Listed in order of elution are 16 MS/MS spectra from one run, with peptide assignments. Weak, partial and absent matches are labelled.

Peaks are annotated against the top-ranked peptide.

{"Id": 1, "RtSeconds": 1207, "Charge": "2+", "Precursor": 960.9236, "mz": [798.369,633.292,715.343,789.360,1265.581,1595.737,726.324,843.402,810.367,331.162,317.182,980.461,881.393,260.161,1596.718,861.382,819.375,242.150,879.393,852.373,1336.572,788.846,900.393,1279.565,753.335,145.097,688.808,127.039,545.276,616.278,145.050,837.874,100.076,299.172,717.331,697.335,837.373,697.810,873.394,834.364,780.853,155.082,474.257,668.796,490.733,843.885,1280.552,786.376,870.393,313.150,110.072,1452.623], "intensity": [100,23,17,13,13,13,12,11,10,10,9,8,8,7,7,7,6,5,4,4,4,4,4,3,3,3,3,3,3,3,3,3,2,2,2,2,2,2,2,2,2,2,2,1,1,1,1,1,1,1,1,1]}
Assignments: y7 = 786.38; b6 = 715.34; y15-18^2 = 900.39; b6-18 = 697.34
Candidate: TIDC[+57.0215]KPEEC[+57.0215]PSPPTC[+57.0215]K via the M+2 peak
Confidence: 50%
Alternatives: -
Observed mass: 1919.833 Da (M+2 peak)

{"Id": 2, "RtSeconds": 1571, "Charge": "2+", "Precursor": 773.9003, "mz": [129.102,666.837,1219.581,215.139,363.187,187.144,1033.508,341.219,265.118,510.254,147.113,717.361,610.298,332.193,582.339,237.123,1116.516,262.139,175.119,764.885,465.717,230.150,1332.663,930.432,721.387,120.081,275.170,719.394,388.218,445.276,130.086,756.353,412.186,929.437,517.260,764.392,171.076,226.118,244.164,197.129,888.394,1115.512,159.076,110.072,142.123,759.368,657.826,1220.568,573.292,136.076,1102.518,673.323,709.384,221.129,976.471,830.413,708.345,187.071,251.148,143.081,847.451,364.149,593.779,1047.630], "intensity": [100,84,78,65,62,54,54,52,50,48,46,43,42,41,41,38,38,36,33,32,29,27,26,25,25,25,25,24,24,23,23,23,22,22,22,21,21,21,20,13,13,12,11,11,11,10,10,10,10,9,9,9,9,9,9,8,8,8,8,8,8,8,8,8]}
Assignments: y1 +K = 147.11; y3 +GA = 275.17; y4 +G = 332.19; y5 +L = 445.28; y6 +H = 582.34; y7 +H = 719.39; y8 +Q = 847.45; y10 +GQ[+0.9840] = 1033.51; y10^2 = 517.26; y12 +GE = 1219.58; y12^2 = 610.30; y13 +I = 1332.66; y13^2 = 666.84; y14^2 +T = 717.36; b2 +LT = 215.14; b10 = 1102.52; y1-18 = 129.10; y1-17 = 130.09; y13-18^2 = 657.83; y14-18^2 = 708.35; b2-18 = 197.13; a2 = 187.14; GE-28 internal = 159.08; GE internal = 187.07; HL internal = 251.15; immonium H = 110.07
Candidate: LTIGEGQ[+0.9840]QHHLGGAK
Confidence: 90%
Alternatives: LTIGEGQQ[+0.9840]HHLGGAK (confidence 5%)
The fragments leave the site open.
Elemental formula: C66H107N21O22
Protein: Fibrinogen gamma chain (FGG, P02679)
Taxon: Homo sapiens
Observed mass: 1545.786 Da

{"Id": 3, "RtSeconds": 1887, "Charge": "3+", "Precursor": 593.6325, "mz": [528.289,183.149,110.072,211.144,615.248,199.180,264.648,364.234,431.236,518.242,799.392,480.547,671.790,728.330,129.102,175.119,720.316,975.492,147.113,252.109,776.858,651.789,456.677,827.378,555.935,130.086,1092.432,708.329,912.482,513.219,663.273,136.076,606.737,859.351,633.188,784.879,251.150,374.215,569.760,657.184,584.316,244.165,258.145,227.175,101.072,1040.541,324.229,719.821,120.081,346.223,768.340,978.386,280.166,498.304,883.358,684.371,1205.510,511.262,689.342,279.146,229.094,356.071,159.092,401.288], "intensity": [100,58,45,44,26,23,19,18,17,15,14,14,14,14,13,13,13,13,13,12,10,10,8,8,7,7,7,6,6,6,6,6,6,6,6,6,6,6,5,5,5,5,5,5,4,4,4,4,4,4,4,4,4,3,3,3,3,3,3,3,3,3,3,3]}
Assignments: y1 +K = 147.11; y2 +P = 244.17; y4 +FH = 528.29; y4^2 = 264.65; y12^2 = 728.33; y13^2 +I = 784.88; y14^3 +P = 555.94; b2 +IP = 211.14; b3 +I = 324.23; y1-18 = 129.10; y1-17 = 130.09; y4-17 = 511.26; y12-17^2 = 719.82; a2 = 183.15; immonium H = 110.07; immonium F = 120.08
Candidate: IPIPNC[+57.0215]DRNGNFHPK
Confidence: 50%
Alternatives: -
Observed mass: 1777.876 Da

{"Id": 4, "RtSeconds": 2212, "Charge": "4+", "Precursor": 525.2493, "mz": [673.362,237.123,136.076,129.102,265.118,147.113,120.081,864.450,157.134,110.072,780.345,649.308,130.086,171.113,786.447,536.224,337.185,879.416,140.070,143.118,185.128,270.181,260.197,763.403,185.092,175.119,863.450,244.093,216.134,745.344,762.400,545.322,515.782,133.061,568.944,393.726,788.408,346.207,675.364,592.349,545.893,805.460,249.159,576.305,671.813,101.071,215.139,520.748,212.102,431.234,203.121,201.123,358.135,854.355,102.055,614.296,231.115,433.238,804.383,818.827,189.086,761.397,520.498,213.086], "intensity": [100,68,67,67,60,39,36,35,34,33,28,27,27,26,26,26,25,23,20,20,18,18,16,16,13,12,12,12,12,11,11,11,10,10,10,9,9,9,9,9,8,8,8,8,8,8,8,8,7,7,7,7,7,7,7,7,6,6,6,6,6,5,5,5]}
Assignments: y1 +K = 147.11; y2 +L = 260.20; y7 = 788.41; y11^2 = 614.30; y12^2 +D = 671.81; y13^2 +F = 745.34; y15^3 +SK = 568.94; y1-18 = 129.10; y1-17 = 130.09; b2-18 = 212.10; b2-17 = 213.09; b14-17^2 = 818.83; b15-17^2 = 854.36; a1 = 101.07; precursor-18^4 = 520.50; precursor-17^4 = 520.75; immonium H = 110.07; immonium F = 120.08; immonium Y = 136.08
Candidate: QTYSKFDTNSHNDDALLK via the M+1 peak
Confidence: 55%
Alternatives: Q[+0.9840]TYSKFDTNSHNDDALLK (confidence 35%)
Deamidation and a 13C precursor both add about 1 Da.
Protein: Somatotropin (GH1, P01241)
Taxon: Homo sapiens
Observed mass: 2096.968 Da (M+1 peak)

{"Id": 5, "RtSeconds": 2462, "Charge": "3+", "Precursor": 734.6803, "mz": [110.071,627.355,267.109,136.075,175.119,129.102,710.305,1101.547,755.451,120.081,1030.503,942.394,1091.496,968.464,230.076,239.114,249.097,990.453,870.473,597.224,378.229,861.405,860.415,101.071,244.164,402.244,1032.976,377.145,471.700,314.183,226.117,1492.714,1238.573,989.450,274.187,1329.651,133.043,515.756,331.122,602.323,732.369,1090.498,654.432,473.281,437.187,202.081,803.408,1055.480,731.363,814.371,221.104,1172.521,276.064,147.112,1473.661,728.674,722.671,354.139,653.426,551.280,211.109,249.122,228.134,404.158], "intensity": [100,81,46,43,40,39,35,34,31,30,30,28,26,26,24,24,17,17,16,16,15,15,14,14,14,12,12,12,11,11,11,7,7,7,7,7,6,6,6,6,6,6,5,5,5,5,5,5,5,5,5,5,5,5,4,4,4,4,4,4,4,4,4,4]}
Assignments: y1 +R = 175.12; y2 +V = 274.19; y3 +Q = 402.24; y5 +PQ = 627.36; y5^2 = 314.18; y6 +K = 755.45; y6^2 = 378.23; y7 +D = 870.47; y8 +C[+57.0215] = 1030.50; y8^2 = 515.76; y9 +A = 1101.55; y9^2 = 551.28; y11 +S[+27.9949]I = 1329.65; y12 +Y = 1492.71; y13^2 +L = 803.41; y14^2 +N = 860.42; y16^2 +SE = 968.46; y17^2 +E = 1032.98; b2 +HE = 267.11; b3 +S = 354.14; b5 +EN = 597.22; b6 +L = 710.31; b7^2 +Y = 437.19; b10 +S[+27.9949]IA = 1172.52; b2-18 = 249.10; a2 = 239.11; precursor-18^3 = 728.67; PQ internal = 226.12; NL internal = 228.13; C[+57.0215]D internal = 276.06; SEN internal = 331.12; C[+57.0215]DK internal = 404.16; immonium Q = 101.07; immonium H = 110.07; immonium C(cam) = 133.04; immonium Y = 136.08
Candidate: HESENLYS[+27.9949]IAC[+57.0215]DKPQQVR
Confidence: 65%
Alternatives: -
Observed mass: 2201.019 Da

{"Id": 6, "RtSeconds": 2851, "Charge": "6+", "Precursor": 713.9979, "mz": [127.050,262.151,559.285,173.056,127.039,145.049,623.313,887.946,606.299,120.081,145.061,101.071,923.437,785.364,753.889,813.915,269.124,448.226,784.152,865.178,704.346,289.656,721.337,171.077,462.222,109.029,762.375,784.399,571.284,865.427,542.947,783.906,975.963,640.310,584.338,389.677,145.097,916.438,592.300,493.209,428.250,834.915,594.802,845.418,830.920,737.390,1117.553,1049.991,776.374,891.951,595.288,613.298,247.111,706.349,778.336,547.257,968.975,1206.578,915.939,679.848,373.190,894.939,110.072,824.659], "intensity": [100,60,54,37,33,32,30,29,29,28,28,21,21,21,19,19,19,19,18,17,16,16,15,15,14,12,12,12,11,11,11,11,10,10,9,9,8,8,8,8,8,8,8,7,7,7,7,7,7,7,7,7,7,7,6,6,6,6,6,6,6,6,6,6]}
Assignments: y5 = 606.30; y6 +D = 721.34; immonium Q = 101.07; immonium H = 110.07; immonium F = 120.08
Candidate: IMYHASKLSIDEEVYFEN[+0.9840]LMQLVEHYTSDADGLC[+57.0215]TR
Confidence: 40%
Alternatives: HETTHTDEKPYAC[+57.0215]QQC[+57.0215]GKAFHHLGSFQRHMVM[+15.9949]HTR (confidence 10%); IMYHASKLSIDEEVYFENLMQLVEHYTSDADGLC[+57.0215]TR via the M+1 peak (confidence 10%); IMYHASKLSIDEEVYFENLMQ[+0.9840]LVEHYTSDADGLC[+57.0215]TR (confidence 10%)
Observed mass: 4277.944 Da

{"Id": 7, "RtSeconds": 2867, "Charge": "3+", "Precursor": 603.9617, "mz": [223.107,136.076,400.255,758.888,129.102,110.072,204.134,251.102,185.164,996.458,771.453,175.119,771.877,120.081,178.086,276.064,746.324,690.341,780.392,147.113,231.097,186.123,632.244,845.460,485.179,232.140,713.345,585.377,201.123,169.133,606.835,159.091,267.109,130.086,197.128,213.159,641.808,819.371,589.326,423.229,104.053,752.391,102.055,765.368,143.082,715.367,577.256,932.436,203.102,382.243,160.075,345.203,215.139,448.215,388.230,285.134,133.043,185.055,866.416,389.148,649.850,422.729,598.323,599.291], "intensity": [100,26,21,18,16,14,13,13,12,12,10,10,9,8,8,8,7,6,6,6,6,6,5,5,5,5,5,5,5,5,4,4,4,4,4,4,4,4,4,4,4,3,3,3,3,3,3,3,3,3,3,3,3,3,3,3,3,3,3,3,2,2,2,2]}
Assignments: y1 +K = 147.11; y2 +G = 204.13; y4 +PV = 400.26; y6 +GK = 585.38; y7 +W = 771.45; y10^2 +HFR[+0.9840] = 606.84; y13^2 +SME = 780.39; b2 +SY = 251.10; y1-18 = 129.10; y1-17 = 130.09; y2-18 = 186.12; y4-18 = 382.24; y10-17^2 = 598.32; y13-17^2 = 771.88; a2 = 223.11; PV-28 internal = 169.13; PV internal = 197.13; EH internal = 267.11; HF internal = 285.13; SMEH internal = 485.18; immonium E = 102.06; immonium M = 104.05; immonium H = 110.07; immonium F = 120.08; immonium Y = 136.08; immonium W = 159.09
Candidate: SYSMEHFR[+0.9840]WGKPVGK
Confidence: 85%
Alternatives: -
Elemental formula: C83H120N22O22S
Protein: Pro-opiomelanocortin (POMC, P01189)
Taxon: Homo sapiens
Observed mass: 1808.863 Da

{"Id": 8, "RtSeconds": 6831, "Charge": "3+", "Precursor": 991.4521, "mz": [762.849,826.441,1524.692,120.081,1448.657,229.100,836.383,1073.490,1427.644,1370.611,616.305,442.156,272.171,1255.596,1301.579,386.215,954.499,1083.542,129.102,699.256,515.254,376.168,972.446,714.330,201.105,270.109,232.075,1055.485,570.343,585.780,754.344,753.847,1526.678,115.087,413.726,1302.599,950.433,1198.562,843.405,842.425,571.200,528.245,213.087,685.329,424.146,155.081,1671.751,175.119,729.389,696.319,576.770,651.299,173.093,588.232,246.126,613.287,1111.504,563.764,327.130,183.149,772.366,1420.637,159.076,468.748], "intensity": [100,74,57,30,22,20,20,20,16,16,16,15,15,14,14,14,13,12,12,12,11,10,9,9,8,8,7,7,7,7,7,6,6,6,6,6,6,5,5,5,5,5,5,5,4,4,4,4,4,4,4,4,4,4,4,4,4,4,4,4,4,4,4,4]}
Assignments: y1 +R = 175.12; y2 +P = 272.17; y3 +N = 386.22; y4 +E = 515.25; y5 +T = 616.31; y6 +L = 729.39; y7 +P = 826.44; y7^2 = 413.73; y8 +Q = 954.50; y9 +E = 1083.54; y10 +D = 1198.56; y11 +G = 1255.60; y12 +N[+0.9840] = 1370.61; y13 +G = 1427.64; y13^2 = 714.33; y14 +P = 1524.69; y14^2 = 762.85; y15 +F = 1671.75; y15^2 = 836.38; y17^2 +PM = 950.43; b2 +AC[+57.0215] = 232.08; b6 = 685.33; b7 +S = 772.37; b8 +A = 843.41; b9 +E = 972.45; b10 +T = 1073.49; b11^2 +P = 585.78; b12 +M = 1301.58; b12^2 = 651.30; b13 +F = 1448.66; y8-18^2 = 468.75; y14-18^2 = 753.85; b7-18 = 754.34; b10-18 = 1055.49; b10-18^2 = 528.25; b11-18^2 = 576.77; PG internal = 155.08; SA internal = 159.08; PM-28 internal = 201.11; PD internal = 213.09; PM internal = 229.10; PGN[+0.9840] internal = 270.11; PGN[+0.9840]G internal = 327.13; PMF internal = 376.17; PGN[+0.9840]GD internal = 442.16; PGN[+0.9840]GDE internal = 571.20; PDLSAE internal = 613.29; immonium F = 120.08
Candidate: AC[+57.0215]KPDLSAETPMFPGN[+0.9840]GDEQPLTENPR
Confidence: 98%
Alternatives: -
Elemental formula: C125H194N34O46S2
Protein: Pro-opiomelanocortin (POMC, P01189)
Taxon: Homo sapiens
Observed mass: 2971.334 Da

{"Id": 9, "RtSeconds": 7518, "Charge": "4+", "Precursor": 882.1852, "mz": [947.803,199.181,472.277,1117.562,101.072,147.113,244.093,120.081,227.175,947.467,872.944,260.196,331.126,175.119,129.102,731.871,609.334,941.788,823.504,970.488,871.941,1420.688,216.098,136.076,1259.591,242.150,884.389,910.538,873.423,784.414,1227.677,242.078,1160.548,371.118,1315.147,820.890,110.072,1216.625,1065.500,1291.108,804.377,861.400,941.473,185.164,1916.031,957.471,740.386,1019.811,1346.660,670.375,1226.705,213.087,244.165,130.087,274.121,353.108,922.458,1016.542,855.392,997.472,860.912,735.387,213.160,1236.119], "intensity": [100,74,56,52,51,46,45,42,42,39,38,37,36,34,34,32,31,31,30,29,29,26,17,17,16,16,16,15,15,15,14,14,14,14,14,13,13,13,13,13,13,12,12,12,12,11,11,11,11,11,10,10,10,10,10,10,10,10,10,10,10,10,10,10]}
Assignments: y1 +K = 147.11; y2 +I = 260.20; y4 +PD = 472.28; y5 +H = 609.33; y7 +C[+57.0215]D = 884.39; y8 +I = 997.47; y18^2 = 1065.50; y25^2 = 1420.69; y25^3 = 947.47; b2 +LL = 227.18; y1-18 = 129.10; y1-17 = 130.09; a2 = 199.18; SGA internal = 216.10; QDS internal = 331.13; immonium Q = 101.07; immonium H = 110.07; immonium F = 120.08; y25^3 M+1 = 947.80
Candidate: LLQDSGAPDGTLNIIHGQHEAVNFIC[+57.0215]DHPDIK via the M+1 peak
Confidence: 65%
Alternatives: LLQDSGAPDGTLN[+0.9840]IIHGQHEAVNFIC[+57.0215]DHPDIK (confidence 15%)
Deamidation and a 13C precursor both add about 1 Da.
Observed mass: 3524.712 Da (M+1 peak)

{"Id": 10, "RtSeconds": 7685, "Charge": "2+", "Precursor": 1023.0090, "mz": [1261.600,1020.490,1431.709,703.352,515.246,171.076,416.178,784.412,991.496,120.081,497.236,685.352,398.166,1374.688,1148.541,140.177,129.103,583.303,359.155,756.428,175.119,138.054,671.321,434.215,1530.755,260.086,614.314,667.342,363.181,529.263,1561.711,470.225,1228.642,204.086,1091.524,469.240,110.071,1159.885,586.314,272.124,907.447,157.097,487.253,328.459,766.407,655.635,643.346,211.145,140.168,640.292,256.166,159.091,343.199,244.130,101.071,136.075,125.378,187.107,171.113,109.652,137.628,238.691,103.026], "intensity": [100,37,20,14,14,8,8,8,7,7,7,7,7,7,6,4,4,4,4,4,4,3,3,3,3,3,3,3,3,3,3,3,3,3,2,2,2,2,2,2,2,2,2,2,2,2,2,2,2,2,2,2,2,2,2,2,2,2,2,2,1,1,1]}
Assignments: y1 +R = 175.12; y3 +GM = 363.18; y4 +A = 434.22; y7 +P[+15.9949]GV = 703.35; y9 +GF = 907.45; y10 +P[+15.9949] = 1020.49; y11 +A = 1091.52; y12 +G = 1148.54; y13 +P[+15.9949] = 1261.60; y14 +L = 1374.69; y15 +G = 1431.71; y16 +V = 1530.76; b2 +VG = 157.10; b3 +V = 256.17; b4 +S = 343.20; b6 +GD = 515.25; b7 +V = 614.31; b9 +GL = 784.41; b6-18 = 497.24; b9-18 = 766.41; a2 = 129.10; a6 = 487.25; a9 = 756.43; P[+15.9949]G internal = 171.08; GL internal = 171.11; VS internal = 187.11; GVS internal = 244.13; SGD internal = 260.09; GDV internal = 272.12; VSGD internal = 359.16; immonium F = 120.08
Candidate: VGVSGDVGLP[+15.9949]GAP[+15.9949]GFP[+15.9949]GVAGMR
Confidence: 75%
Alternatives: -
Observed mass: 2044.003 Da

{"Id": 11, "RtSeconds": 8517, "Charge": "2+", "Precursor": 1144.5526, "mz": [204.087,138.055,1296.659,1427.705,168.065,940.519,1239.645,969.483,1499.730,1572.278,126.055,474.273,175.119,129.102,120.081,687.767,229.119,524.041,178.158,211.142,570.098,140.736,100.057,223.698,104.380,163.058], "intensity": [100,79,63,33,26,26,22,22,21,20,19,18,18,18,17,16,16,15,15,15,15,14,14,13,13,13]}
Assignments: y1 +R = 175.12; y10 = 940.52; y13 +PAM = 1239.65; y14 +G = 1296.66; y15 +M = 1427.71
Candidate: MGAN[+0.9840]SLERMGPAMGPALGAGIER via the M+1 peak
Confidence: 80%
Alternatives: MGANSLERMGPAMGPALGAGIER via the M+2 peak (confidence 10%)
Deamidation and a 13C precursor both add about 1 Da.
Protein: Heterogeneous nuclear ribonucleoprotein M (HNRNPM, P52272)
Taxon: Homo sapiens
Observed mass: 2287.091 Da (M+1 peak)

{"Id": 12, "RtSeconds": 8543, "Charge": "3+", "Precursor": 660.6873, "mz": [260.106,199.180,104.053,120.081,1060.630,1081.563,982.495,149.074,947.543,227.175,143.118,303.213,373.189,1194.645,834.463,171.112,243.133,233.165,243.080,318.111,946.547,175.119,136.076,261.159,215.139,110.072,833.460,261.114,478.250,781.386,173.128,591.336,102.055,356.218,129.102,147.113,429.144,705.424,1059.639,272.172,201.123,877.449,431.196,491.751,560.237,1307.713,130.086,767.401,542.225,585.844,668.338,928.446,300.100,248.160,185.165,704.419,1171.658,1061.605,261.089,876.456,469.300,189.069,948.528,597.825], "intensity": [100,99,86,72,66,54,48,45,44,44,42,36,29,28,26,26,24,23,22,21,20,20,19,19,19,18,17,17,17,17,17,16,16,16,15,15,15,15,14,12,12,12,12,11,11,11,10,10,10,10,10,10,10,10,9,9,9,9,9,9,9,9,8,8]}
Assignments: y1 +K = 147.11; y2 +T = 248.16; y5 +H[+57.0215]PE = 668.34; y6 +V = 767.40; y8 +SQ = 982.50; y8^2 = 491.75; y9 +V = 1081.56; y10 +I = 1194.65; y10^2 = 597.83; y15^2 = 877.45; b2 +LL = 227.18; b3 +E = 356.22; y1-18 = 129.10; y1-17 = 130.09; a2 = 199.18; EGM-18 internal = 300.10; EGM internal = 318.11; LEGM internal = 431.20; immonium E = 102.06; immonium M = 104.05; immonium H = 110.07
Candidate: LLEGMELIVSQVH[+57.0215]PETK
Confidence: 70%
Alternatives: -
Observed mass: 1979.040 Da

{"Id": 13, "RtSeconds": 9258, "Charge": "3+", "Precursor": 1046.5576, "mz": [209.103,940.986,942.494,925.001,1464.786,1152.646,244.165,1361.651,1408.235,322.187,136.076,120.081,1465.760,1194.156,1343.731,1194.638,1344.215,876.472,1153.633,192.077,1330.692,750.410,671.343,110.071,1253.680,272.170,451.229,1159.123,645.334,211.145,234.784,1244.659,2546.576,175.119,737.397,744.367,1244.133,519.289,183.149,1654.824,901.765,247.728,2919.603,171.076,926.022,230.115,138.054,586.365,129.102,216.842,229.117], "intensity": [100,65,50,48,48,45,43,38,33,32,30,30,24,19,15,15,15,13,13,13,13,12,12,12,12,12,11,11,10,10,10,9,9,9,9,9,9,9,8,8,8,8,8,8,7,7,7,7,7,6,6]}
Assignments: y1 +R = 175.12; y2 +P = 272.17; y5 +PEF = 645.33; y8 +PSL = 942.49; y10 +PI = 1152.65; y11 +T = 1253.68; y22^2 = 1194.16; y25^2 +SLV = 1343.73; y26^2 +E = 1408.24; y27^2 +L = 1464.79; b2 +AH = 209.10; b3 +L = 322.19; b4 +E = 451.23; b7 +SLV = 750.41; b14^2 = 737.40; y9-18^2 = 519.29; PL-28 internal = 183.15; PL internal = 211.15; PSLPEF internal = 671.34; immonium H = 110.07; immonium F = 120.08
Candidate: AHLESLVASRPSPQPLAETPIPSLPEFPR via the M+1 peak
Confidence: 90%
Alternatives: -
Elemental formula: C142H226N38O42
Protein: Tensin-1 (TNS1, Q9HBL0)
Taxon: Homo sapiens
Observed mass: 3136.651 Da (M+1 peak)

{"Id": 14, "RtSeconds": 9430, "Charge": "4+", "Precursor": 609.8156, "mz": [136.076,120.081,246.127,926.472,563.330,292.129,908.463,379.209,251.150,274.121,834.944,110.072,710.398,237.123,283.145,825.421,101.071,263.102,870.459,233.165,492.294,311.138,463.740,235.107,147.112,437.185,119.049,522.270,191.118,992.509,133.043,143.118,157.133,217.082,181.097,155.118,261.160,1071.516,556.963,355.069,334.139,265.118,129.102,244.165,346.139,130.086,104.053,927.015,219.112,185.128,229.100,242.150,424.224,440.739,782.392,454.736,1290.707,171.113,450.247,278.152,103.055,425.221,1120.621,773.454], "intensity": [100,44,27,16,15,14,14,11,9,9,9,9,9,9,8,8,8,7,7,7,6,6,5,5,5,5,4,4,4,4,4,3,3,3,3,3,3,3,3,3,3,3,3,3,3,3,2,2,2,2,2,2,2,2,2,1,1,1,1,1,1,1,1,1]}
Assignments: y1 +K = 147.11; y2 +M = 278.15; y3 +F = 425.22; y8 = 992.51; y11 +GLK = 1290.71; y15^2 = 834.94; y15^3 = 556.96; y16^2 +A = 870.46; b2 +C[+57.0215]L = 274.12; b3 +Y = 437.19; y1-18 = 129.10; y1-17 = 130.09; a1 = 133.04; a2 = 246.13; GL-28 internal = 143.12; IA-28 internal = 157.13; GL internal = 171.11; IA internal = 185.13; FI-28 internal = 233.17; FI internal = 261.16; YF-28 internal = 283.15; YF internal = 311.14; LYF internal = 424.22; immonium M = 104.05; immonium H = 110.07; immonium F = 120.08; immonium Y = 136.08
Candidate: C[+57.0215]LYFIAPSGHGLKPLDIEFMK
Confidence: 99%
Alternatives: -
Elemental formula: C114H174N26O29S2
Protein: Septin-7 (SEPTIN7, Q16181)
Taxon: Homo sapiens
Observed mass: 2435.233 Da

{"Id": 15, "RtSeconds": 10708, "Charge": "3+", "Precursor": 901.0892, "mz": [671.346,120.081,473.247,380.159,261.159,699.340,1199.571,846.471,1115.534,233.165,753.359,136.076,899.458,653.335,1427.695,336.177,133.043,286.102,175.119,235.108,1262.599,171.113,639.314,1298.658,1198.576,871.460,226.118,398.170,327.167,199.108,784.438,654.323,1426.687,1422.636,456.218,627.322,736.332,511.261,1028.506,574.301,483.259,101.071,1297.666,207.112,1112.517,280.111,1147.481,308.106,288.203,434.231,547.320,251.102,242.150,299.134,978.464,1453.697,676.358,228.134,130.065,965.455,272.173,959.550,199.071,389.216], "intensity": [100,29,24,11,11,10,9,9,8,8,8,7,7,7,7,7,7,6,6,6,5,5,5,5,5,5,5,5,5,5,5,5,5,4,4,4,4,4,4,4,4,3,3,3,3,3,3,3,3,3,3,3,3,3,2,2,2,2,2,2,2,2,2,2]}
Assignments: y1 +R = 175.12; y4 +PSN = 473.25; y5 +T = 574.30; y6 +P = 671.35; y6^2 = 336.18; y7 +I = 784.44; y8 +S[+27.9949] = 899.46; y9 +E = 1028.51; y10 +S = 1115.53; y11 +F = 1262.60; y12 +C[+57.0215] = 1422.64; b2 +YS = 251.10; b3 +F = 398.17; b4 +L = 511.26; b5 +Q = 639.31; b6 +N = 753.36; b8 +PQ = 978.46; y4-17 = 456.22; y6-18 = 653.34; y6-17 = 654.32; y6-18^2 = 327.17; b3-18 = 380.16; b6-17 = 736.33; a4 = 483.26; PT-28 internal = 171.11; PT internal = 199.11; SF-28 internal = 207.11; PQ internal = 226.12; FL-28 internal = 233.17; SF internal = 235.11; LQ internal = 242.15; FL internal = 261.16; C[+57.0215]F-28 internal = 280.11; PSN internal = 299.13; C[+57.0215]F internal = 308.11; FLQ internal = 389.22; immonium Q = 101.07; immonium F = 120.08; immonium C(cam) = 133.04; immonium Y = 136.08
Candidate: YSFLQNPQTSLC[+57.0215]FSES[+27.9949]IPTPSNR
Confidence: 85%
Alternatives: -
Elemental formula: C118H177N31O40S
Observed mass: 2700.246 Da

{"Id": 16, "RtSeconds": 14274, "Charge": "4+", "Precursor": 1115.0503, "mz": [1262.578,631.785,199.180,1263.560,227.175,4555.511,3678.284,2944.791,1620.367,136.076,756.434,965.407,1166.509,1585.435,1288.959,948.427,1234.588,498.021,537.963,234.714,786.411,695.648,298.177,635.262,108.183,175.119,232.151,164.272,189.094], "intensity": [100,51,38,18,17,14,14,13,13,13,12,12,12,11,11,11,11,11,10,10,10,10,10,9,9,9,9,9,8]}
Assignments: y1 +R = 175.12; y5 = 635.26; y8 +QMA = 965.41; y11 +PSL = 1262.58; y11^2 = 631.79; b2 +LL = 227.18; b7 = 786.41; a2 = 199.18; LPS internal = 298.18; immonium Y = 136.08
Candidate: LLEGMELIVSQVHPETKEN[+0.9840]EIYPVWSGLPSLQMADEESR via the M+2 peak
Confidence: 30%
Alternatives: LLEGMELIVSQVHPETKENEIYPVWSGLPSLQMADEESR via the M+3 peak (confidence 20%); LLEGMELIVSQ[+0.9840]VHPETKENEIYPVWSGLPSLQMADEESR via the M+2 peak (confidence 10%)
Deamidation and a 13C precursor both add about 1 Da.
Observed mass: 4456.172 Da (M+2 peak)

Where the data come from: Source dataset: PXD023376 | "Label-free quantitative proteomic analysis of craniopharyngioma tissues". Sample origin: Homo sapiens. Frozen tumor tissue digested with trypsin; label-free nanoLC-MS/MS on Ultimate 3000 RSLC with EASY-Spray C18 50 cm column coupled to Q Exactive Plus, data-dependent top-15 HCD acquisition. Conditions of this sample: material: tumor tissue; clinical group: adamantinomatous craniopharyngioma. Proteins were cut into peptides with trypsin. The measurements used Q Exactive Plus as the mass spectrometer and HCD for fragmentation.